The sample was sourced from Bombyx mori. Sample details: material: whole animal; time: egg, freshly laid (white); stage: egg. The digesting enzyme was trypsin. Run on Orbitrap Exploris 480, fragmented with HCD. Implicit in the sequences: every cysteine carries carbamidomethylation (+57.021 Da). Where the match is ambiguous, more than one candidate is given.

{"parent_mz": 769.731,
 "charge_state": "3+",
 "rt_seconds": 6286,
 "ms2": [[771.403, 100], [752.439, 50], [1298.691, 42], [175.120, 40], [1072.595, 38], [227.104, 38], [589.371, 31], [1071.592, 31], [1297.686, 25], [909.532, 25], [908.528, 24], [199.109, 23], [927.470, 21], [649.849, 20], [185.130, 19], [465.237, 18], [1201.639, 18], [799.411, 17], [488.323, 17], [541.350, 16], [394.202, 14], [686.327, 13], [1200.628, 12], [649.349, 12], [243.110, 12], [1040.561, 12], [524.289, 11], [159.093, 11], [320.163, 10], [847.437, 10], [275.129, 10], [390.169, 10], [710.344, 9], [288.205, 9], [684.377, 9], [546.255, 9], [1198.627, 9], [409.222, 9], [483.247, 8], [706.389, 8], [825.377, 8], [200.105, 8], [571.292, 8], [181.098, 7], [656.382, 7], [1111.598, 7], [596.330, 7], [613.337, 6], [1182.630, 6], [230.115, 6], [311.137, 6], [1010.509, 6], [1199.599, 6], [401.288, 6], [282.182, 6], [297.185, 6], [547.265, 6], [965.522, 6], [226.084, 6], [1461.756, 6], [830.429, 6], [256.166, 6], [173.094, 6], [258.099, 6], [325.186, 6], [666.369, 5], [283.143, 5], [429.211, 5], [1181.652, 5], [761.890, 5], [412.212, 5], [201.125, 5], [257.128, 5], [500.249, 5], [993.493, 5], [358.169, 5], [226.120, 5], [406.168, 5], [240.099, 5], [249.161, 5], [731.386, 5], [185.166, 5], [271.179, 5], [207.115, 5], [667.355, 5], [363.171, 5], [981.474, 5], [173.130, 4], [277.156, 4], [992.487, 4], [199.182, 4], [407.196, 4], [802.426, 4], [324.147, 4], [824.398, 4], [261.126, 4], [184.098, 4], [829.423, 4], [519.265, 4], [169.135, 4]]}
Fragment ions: y1 at 175.120, y2 at 288.205, y3 at 401.288, y4 at 488.323, y5 at 589.371, y6 at 752.439, y7 at 908.528, y8 at 1071.592, y9 at 1200.628, y10 at 1297.686, y10(2+) at 649.349, b2 at 185.130, b3 at 256.166, b6 at 613.337, b7 at 684.377, b8 at 847.437, b9 at 1010.509, y2-NH3 at 271.179, y9-H2O at 1182.630, b8-H2O at 829.423, b9-H2O at 992.487, a7 at 656.382, internal QAY at 363.171, internal YPE at 390.169, internal ATQQ at 429.211, internal YTSI at 465.237, y7 13C at 909.532, b9-H2O 13C at 993.493, y8 13C at 1072.595, y9 13C at 1201.639
Assignment: ALATQQAYYPEYK[Formyl]YTSILR, probability 90%
Cleavages seen: 15 of 18
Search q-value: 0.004